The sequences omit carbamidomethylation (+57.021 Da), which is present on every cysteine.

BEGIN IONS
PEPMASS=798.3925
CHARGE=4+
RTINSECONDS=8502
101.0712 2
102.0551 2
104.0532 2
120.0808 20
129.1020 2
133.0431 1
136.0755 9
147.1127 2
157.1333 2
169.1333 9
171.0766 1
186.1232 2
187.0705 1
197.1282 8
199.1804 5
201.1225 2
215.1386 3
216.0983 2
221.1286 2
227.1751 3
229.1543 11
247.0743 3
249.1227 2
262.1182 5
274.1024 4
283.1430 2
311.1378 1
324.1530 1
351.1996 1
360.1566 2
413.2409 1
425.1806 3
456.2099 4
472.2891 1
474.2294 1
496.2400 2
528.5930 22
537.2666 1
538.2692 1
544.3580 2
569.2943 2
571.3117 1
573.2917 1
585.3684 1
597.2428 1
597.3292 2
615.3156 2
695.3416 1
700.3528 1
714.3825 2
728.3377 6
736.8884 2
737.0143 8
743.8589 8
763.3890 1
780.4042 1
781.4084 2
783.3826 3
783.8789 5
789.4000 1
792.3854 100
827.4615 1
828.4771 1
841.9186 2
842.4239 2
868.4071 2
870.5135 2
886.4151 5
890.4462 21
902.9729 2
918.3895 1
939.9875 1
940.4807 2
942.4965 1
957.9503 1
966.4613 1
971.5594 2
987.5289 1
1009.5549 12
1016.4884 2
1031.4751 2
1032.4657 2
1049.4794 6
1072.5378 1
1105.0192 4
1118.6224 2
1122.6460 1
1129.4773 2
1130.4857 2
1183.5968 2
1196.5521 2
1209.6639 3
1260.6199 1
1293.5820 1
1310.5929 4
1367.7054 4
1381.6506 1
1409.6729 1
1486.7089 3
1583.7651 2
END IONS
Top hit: LLSQEEGEYFNVPVPPEGSEANEELRQK as its M+2 isotope
P(correct): 99%
Other candidates: -
Modifications: none
Intensity explained: 70%
Bonds covered: 16 of 27
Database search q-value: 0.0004
Protein's organism: Homo sapiens
Neutral mass: 3189.541 Da (M+2 peak)
Stretches of unproven order: S3-E5, G7-E8, G18-E20, A21-E24, L25-Q27
Matched peaks: 792.3854 y14++ | 528.5930 y14+++ | 890.4462 y16++ | 120.0808 imm(F) | 136.0755 imm(Y) | 169.1333 VP-CO internal | 743.8589 y13++ | 197.1282 VP internal | 1049.4794 b9 | 262.1182 FN internal | 783.8789 y14-NH3++ | 886.4151 b8 | 199.1804 a2 | 1310.5929 b11 | 274.1024 EGS internal | 783.3826 y14-H2O++ | 227.1751 b2 | 425.1806 YFN internal | 1486.7089 y13 | 129.1020 y1-H2O | 842.4239 y15++ isotope | 1196.5521 b10 | 868.4071 b8-H2O | 147.1127 y1 | 1583.7651 y14 | 940.4807 y17++ isotope | 1031.4751 b9-H2O | 1032.4657 b9-NH3 | 544.3580 y4 | 841.9186 y15++ | 102.0551 imm(E) | 496.2400 y13+++ | 216.0983 SQ internal | 283.1430 YF-CO internal | 101.0712 imm(Q) | 201.1225 LS internal | 700.3528 b6 | 324.1530 PPE internal | 571.3117 b5 | 1409.6729 b12 | 987.5289 y8 | 695.3416 y12++ | 187.0705 EG internal | 1260.6199 y11 | 939.9875 y17++ | 311.1378 YF internal

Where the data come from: This sample is of Homo sapiens origin. Digestion was done with trypsin. The technique used to fragment the peptides was HCD.